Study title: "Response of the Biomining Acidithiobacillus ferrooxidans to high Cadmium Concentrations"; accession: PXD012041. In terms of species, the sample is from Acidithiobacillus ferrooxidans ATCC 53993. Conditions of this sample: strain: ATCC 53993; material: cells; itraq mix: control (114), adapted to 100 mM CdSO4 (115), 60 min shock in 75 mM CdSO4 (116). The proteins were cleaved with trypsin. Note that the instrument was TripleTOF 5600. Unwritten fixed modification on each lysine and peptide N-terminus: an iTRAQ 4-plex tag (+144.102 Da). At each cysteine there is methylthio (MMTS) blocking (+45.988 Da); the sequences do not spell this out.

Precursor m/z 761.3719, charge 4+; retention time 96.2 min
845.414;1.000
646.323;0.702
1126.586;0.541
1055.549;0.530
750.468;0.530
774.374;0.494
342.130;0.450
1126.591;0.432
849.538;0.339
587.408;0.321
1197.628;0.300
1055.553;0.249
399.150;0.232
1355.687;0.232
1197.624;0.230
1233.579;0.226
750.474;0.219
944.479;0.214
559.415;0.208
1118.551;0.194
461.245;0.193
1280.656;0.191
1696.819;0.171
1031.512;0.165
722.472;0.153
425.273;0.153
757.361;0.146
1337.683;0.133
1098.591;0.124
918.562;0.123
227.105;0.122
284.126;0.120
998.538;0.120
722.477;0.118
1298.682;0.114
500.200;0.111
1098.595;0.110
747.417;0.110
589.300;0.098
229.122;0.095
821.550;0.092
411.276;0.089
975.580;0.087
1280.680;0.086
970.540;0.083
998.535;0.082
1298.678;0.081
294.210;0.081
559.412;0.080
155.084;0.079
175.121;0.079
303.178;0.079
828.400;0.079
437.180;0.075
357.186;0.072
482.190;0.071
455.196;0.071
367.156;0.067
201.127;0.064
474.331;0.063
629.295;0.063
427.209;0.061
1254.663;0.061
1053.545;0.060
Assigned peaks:
175.121  y1+
303.178  y3+
461.245  y5+
589.300  y6+
646.323  y7+
774.374  y8+
845.414  y9+
944.479  y10+
1031.512  y11+
1118.551  y12+
1233.579  y13+
474.331  b2+
587.408  b3+
294.210  b3++
750.474  b4+
849.538  b5+
425.273  b5++
998.538  b6+
1055.553  b7+
1126.591  b8+
1197.628  b9+
1298.682  b10+
1355.687  b11+
1696.819  b14+
357.186  y4-NH3+
629.295  y7-NH3+
757.361  y8-NH3+
828.400  y9-NH3+
1280.680  b10-H2O+
1337.683  b11-H2O+
559.415  a3+
722.477  a4+
970.540  a6+
1098.595  a8+
342.130  PED internal
399.150  GPED internal
Top candidate: KGIYVCGAATGPEDIDSSVAQGQSAGAR
Conf.: very high, 99%
Molecular formula: C121[13C]6H208N36[15N]2O44S2
Monoisotopic mass: 3041.4790 Da
Explained intensity: 66%
Cleavages seen: 22 of 27
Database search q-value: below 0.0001
Protein's organism: Acidithiobacillus ferrooxidans